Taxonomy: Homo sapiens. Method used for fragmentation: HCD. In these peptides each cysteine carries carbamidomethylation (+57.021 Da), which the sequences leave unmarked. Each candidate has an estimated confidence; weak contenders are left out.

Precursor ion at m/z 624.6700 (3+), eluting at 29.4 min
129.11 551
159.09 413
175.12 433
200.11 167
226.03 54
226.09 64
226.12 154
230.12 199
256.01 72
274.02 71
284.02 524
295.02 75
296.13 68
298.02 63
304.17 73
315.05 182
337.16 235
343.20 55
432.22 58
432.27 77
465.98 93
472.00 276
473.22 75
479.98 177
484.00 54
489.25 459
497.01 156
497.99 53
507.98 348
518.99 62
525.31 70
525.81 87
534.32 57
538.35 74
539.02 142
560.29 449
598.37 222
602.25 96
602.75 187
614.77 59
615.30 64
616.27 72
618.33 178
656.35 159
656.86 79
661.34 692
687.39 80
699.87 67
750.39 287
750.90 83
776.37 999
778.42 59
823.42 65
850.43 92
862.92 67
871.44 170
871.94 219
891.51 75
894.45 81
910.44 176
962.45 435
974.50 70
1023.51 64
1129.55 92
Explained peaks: 175.12 (y1 +R); 304.17 (y2 +E); 489.25 (y4 +GQ); 560.29 (y5 +A); 661.34 (y6 +T); 776.37 (y7 +D); 962.45 (y8 +W); 159.09 (imm(W))
Best hit: (carb)-RTVRLQLWDTAGQER (strong, 90%)
Calculated mass: 1870.9762 Da
Precursor error: +6.4 ppm
Matched intensity: 35%
Precursor neutral mass: 1870.988 Da